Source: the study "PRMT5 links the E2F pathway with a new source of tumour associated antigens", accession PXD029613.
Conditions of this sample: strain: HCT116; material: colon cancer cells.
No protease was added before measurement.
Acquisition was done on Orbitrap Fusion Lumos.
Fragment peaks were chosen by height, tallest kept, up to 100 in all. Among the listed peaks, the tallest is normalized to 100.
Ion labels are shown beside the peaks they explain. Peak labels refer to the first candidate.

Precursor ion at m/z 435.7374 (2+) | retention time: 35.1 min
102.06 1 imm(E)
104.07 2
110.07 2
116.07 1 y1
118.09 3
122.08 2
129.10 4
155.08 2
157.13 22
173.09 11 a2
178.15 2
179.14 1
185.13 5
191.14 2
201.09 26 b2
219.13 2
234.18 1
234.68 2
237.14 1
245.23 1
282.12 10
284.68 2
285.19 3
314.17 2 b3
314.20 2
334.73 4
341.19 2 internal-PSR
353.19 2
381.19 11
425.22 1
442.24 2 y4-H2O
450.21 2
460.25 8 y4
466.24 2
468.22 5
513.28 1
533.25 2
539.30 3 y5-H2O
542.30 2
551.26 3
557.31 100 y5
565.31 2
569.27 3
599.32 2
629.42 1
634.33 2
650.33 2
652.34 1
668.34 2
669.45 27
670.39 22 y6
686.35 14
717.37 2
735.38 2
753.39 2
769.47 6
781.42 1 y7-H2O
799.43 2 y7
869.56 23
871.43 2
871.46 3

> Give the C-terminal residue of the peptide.
The residue is proline (P).

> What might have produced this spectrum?
  AELPSRTP	probable
Probable co-eluting peptide: ALSGHVSTV, 2+, precursor 435.74. Ions: y1 118.09, b2 185.13, y2 219.13, b5 466.24, y5 542.30, b6 565.31, y6 599.32, b7 652.34, y7 686.35, b8 753.39